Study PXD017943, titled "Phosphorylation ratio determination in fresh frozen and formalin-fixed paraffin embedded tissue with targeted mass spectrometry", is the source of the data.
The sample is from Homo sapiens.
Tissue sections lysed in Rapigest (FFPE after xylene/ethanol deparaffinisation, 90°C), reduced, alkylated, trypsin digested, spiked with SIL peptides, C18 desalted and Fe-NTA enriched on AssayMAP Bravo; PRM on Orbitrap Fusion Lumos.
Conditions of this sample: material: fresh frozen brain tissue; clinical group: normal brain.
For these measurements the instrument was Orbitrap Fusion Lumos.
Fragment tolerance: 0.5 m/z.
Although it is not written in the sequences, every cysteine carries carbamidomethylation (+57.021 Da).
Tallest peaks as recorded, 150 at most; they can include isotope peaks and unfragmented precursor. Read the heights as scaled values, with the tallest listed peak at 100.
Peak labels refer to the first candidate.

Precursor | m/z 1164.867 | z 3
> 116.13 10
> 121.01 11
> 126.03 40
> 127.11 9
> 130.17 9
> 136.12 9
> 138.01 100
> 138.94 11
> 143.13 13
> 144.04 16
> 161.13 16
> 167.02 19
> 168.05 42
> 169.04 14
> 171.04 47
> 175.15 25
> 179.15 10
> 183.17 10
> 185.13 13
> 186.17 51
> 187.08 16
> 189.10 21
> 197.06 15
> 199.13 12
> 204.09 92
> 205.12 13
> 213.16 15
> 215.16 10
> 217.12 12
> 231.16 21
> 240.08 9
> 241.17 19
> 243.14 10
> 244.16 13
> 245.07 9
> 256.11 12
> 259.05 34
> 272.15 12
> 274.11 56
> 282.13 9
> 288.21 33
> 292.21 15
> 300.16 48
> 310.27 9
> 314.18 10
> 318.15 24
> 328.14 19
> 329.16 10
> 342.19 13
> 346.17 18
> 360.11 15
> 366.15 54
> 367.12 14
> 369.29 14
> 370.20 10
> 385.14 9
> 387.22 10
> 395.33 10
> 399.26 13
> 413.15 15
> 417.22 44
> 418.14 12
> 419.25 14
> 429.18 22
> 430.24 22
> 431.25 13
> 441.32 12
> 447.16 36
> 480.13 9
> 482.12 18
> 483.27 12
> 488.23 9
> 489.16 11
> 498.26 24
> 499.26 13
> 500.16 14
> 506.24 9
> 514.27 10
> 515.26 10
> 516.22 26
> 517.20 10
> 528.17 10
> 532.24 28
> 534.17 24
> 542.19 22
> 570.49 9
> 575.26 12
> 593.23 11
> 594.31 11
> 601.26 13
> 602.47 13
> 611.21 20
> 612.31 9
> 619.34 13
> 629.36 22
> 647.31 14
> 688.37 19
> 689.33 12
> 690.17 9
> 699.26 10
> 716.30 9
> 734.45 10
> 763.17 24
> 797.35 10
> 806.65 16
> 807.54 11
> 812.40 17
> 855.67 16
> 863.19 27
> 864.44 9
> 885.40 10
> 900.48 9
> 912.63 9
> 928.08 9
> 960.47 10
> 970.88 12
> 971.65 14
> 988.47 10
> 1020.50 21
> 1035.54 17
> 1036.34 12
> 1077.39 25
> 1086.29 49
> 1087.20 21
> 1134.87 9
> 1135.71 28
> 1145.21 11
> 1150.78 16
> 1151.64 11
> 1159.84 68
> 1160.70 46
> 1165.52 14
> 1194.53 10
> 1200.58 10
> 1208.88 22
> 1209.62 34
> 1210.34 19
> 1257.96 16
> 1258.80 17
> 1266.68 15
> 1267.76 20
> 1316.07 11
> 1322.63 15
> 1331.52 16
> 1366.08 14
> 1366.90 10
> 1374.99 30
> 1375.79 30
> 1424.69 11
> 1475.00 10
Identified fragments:
175.15: y1 +R
288.21: y2 +L
417.22: y3 +E
532.24: y4 +D
619.34: y5 +S
189.10: b2 +ST
318.15: b3 +E
447.16: b4 +E
534.17: b5 +S
647.31: b6 +L
1077.39: b10
514.27: y4-H2O
601.26: y5-H2O
900.48: y8-H2O
1086.29: y19-H3PO4^2
171.04: b2-H2O
300.16: b3-H2O
429.18: b4-H2O
716.30: b7-H2O
418.14: y3+i
Top candidate: STEESLSEDVFTESELS(+79.97)PIREELVSSDELR - 0.65; else STEESLSEDVFTESELSPIREELVS(+79.97)SDELR - 0.30
Taxon: Homo sapiens